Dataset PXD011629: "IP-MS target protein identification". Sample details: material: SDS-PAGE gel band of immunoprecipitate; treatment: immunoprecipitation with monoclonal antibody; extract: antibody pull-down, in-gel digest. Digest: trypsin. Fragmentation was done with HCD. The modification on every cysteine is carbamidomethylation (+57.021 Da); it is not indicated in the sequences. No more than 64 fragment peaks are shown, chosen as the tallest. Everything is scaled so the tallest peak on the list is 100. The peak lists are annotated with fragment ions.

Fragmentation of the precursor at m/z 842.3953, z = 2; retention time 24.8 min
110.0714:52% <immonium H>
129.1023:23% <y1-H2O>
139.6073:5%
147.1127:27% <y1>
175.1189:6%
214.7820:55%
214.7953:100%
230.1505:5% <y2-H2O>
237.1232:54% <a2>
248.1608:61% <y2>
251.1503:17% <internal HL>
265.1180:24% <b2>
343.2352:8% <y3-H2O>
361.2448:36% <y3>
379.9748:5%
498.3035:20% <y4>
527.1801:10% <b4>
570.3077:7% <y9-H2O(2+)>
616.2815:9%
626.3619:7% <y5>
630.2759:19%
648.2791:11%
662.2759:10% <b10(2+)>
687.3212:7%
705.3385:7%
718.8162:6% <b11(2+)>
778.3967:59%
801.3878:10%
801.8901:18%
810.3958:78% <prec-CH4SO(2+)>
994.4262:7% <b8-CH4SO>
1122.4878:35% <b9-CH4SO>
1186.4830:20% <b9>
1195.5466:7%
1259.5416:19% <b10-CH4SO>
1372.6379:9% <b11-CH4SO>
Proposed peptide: TYM(ox)DVM(ox)REQHLTK, probability 99%
Mods: oxidation on M3 and oxidation on M6
Elemental formula: C70H114N20O24S2
Monoisotopic mass: 1682.7756 Da
Mass error: +0.2 ppm
Backbone bonds with an ion: 7 of 12
From protein: Splicing factor 3B subunit 1 (SF3B1, O75533)
Species: Homo sapiens
Precursor neutral mass: 1682.776 Da
Order not shown by the fragments: T1-Y2, M3-D4, V5-E8